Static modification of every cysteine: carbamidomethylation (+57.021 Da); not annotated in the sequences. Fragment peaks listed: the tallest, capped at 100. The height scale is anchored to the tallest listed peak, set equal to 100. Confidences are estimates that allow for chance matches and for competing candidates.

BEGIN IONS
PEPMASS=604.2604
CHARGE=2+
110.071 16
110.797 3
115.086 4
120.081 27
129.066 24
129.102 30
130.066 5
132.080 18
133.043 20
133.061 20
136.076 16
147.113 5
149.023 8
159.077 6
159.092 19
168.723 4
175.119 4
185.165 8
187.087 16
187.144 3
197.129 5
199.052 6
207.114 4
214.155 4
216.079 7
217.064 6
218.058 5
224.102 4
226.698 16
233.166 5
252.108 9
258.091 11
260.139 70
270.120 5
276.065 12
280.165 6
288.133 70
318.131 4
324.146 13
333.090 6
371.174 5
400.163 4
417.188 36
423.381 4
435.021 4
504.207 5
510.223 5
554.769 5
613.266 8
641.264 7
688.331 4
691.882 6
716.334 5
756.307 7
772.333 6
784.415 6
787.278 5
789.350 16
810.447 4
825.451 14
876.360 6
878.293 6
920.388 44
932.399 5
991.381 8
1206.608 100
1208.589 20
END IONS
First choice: TWMWWHNF (speculative, 35%)
Neutral mass: 1206.506 Da
Assignments:
110.07 immonium H
120.08 immonium F
159.09 immonium W
260.14 a2
270.12 b2-H2O
288.13 b2
400.16 y3-NH3
417.19 y3
504.21 internal WMW
510.22 internal WWH
641.26 internal MWWH
772.33 y5-NH3
789.35 y5
920.39 y6

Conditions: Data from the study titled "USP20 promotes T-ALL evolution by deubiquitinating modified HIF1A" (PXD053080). Sample species: Homo sapiens. Sample details: material: cell lysate immunoprecipitate; genotype: USP20-Flag overexpression; treatment: anti-Flag (USP20-Flag) pull-down. Digestion protease: trypsin. Analysis was carried out on Orbitrap Exploris 480. The peak lists were processed by MaxQuant, which moves fragments of known charge to their 1+ m/z.